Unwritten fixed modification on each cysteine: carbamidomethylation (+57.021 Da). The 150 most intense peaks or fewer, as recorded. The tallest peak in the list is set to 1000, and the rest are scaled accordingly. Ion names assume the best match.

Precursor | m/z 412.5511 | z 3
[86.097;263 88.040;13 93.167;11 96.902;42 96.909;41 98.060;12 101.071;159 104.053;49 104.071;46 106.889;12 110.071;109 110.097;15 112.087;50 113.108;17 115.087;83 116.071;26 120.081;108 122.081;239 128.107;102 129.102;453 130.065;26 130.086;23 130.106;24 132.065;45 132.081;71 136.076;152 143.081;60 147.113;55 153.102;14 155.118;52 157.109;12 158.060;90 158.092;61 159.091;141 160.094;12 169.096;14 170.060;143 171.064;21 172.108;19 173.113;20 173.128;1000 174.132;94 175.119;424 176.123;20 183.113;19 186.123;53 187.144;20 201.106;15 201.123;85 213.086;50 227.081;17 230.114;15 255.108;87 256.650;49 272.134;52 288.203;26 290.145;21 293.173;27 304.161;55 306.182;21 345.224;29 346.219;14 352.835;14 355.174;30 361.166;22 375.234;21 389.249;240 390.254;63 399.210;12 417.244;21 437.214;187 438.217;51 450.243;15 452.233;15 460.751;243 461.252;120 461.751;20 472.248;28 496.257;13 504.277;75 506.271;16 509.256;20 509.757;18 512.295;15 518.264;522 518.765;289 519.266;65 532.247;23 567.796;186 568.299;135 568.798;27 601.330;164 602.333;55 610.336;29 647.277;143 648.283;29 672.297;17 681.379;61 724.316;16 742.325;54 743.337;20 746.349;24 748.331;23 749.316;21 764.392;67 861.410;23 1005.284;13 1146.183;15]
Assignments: 86.097 -> Imm-L/I, 88.040 -> Imm-D, 112.087 -> Imm-R-NH3, 136.076 -> Imm-Y, 157.109 -> y1-H2O, 158.092 -> y1-NH3, 173.128 -> a2, 174.132 -> a2 iso1, 175.119 -> y1, 176.123 -> y1 iso1, 183.113 -> b2-H2O, 186.123 -> y3-H2O 2+, 201.123 -> b2, 213.086 -> int PD, 272.134 -> int DR, 288.203 -> y2, 389.249 -> y3, 390.254 -> y3 iso1, 452.233 -> y7-NH3 2+, 460.751 -> y7 2+, 461.252 -> y7 2+ iso1, 461.751 -> y7 2+ iso2, 472.248 -> b4, 504.277 -> y4, 509.256 -> y8-H2O 2+, 509.757 -> y8-H2O 2+ iso1, 518.264 -> y8 2+, 518.765 -> y8 2+ iso1, 519.266 -> y8 2+ iso2, 532.247 -> int DRYP, 567.796 -> y9 2+, 568.299 -> y9 2+ iso1, 568.798 -> y9 2+ iso2, 601.330 -> y5, 602.333 -> y5 iso1, 764.392 -> y6
Call: TVDRYPDTIR (99%)
PTMs: none | Formula: C53H86N16O18 | Theoretical neutral mass: 1234.6306 Da | Intensity explained: 57% | Bonds covered: 9 of 9 | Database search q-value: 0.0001 | Observed mass: 1234.631 Da | Order not shown by the fragments: none

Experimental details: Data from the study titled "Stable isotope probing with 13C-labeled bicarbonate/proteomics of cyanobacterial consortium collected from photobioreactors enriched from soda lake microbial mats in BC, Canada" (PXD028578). Stable isotope probing with 13C-bicarbonate combined with metaproteomics was used to follow carbon transfer from the cyanobacterium Candidatus Phormidium alkaliphilum to heterotrophic members of an alkaliphilic soda-lake consortium. Cultures from a stirred photobioreactor received 2% 13C bicarbonate under a 16:8 h light:dark cycle. Samples were taken initially and at the end of each day and night over two days. Sample details: organism: cyanobacterial consortium (Candidatus Phormidium alkaliphilum with heterotrophic bacteria); material: cell pellet; treatment: 13C-bicarbonate (2% 13C); setting: stirred photobioreactor, 16:8 h light:dark. The enzyme used for digestion was trypsin. MS2 spectra: HCD, acquired on Q Exactive.